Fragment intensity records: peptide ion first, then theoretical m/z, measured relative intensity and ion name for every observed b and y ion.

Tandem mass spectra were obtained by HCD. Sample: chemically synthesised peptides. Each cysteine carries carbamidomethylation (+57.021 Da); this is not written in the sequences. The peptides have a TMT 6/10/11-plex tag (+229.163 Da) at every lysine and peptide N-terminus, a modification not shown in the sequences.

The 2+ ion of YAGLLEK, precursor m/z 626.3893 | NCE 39
376.276;100 = y1
393.234;91 = b1
464.271;44 = b2
505.318;53 = y2
521.292;99 = b3
618.402;41 = y3
634.376;89 = b4
731.486;14 = y4
747.460;43 = b5
788.508;40 = y5
859.545;47 = y6
876.503;29 = b6

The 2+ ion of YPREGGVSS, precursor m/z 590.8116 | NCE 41
106.050;15 = y1
193.082;45 = y2
388.219;7 = b4++
393.234;100 = b1
416.729;4 = b5++
445.240;24 = b6++
490.286;4 = b2
494.774;9 = b7++
538.290;19 = b8++
646.387;1 = b3
691.337;4 = y7
788.390;75 = y8
832.451;3 = b5
889.473;10 = b6

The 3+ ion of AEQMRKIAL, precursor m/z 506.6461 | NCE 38
132.102;30 = y1
203.139;37 = y2
301.207;38 = b1
316.223;3 = y3
415.295;8 = y5++
423.229;37 = b5++
430.250;100 = b2
480.815;13 = y6++
544.844;62 = y7++
558.308;92 = b3
601.858;8 = b6++
609.366;25 = y8++
658.400;5 = b7++
673.481;20 = y4
689.349;20 = b4
845.450;10 = b5

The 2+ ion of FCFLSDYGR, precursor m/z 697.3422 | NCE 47
175.119;62 = y1
232.140;13 = y2
377.239;30 = b1
395.204;100 = y3
510.231;2 = y4
537.269;41 = b2
597.263;3 = y5
684.338;18 = b3
710.347;2 = y6
797.422;5 = b4
857.415;2 = y7
884.454;2 = b5
999.481;6 = b6
1017.446;1 = y8

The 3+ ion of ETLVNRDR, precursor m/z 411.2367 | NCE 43
175.119;100 = y1
290.146;16 = y2
359.213;49 = b1
386.725;7 = y6++
437.249;18 = y7++
460.260;97 = b2
573.345;35 = b3
672.413;6 = b4

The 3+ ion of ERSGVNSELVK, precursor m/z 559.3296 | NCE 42
258.161;9 = b2++
301.677;2 = b3++
330.187;5 = b4++
359.213;6 = b1
376.276;100 = y1
379.722;4 = b5++
436.743;19 = b6++
475.344;81 = y2
480.259;14 = b7++
515.314;3 = b2
544.780;77 = b8++
588.428;44 = y3
601.322;28 = b9++
650.857;9 = b10++
659.388;7 = y10++
717.471;10 = y4
758.436;4 = b5
804.503;10 = y5
872.479;5 = b6
918.546;5 = y6
959.511;3 = b7
1088.553;15 = b8
1201.637;6 = b9
1300.706;3 = b10

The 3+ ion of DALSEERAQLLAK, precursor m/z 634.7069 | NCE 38
345.197;37 = b1
376.276;52 = y1
416.234;19 = b2
447.313;59 = y2
514.843;22 = y7++
515.772;26 = b7++
529.318;26 = b3
551.291;4 = b8++
560.397;44 = y3
579.364;100 = y8++
615.320;11 = b9++
616.350;19 = b4
671.862;11 = b10++
673.481;26 = y4
687.401;19 = y10++
728.404;15 = b11++
743.943;7 = y11++
745.393;44 = b5
763.922;15 = b12++
779.462;44 = y12++
801.540;7 = y5

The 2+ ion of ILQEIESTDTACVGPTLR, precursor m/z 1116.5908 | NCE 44
175.119;42 = y1
288.203;8 = y2
343.254;100 = b1
389.251;1 = y3
456.338;49 = b2
486.303;10 = y4
543.325;14 = y5
584.397;39 = b3
642.393;9 = y6
713.440;49 = b4
802.424;4 = y7
826.524;14 = b5
873.461;7 = y8
955.566;14 = b6
974.509;34 = y9
1042.598;3 = b7
1089.536;4 = y10
1190.583;4 = y11
1258.673;6 = b9
1277.615;8 = y12
1359.720;1 = b10
1406.658;3 = y13
1519.742;3 = y14

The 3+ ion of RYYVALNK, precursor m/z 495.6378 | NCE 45
193.639;67 = b1++
275.171;24 = b2++
356.703;36 = b3++
376.276;82 = y1
386.271;34 = b1
406.237;30 = b4++
441.755;27 = b5++
490.319;100 = y2
549.335;17 = b2
603.403;35 = y3
674.440;30 = y4
712.398;33 = b3
773.508;6 = y5
811.466;35 = b4
882.503;26 = b5
995.588;8 = b6
1109.630;9 = b7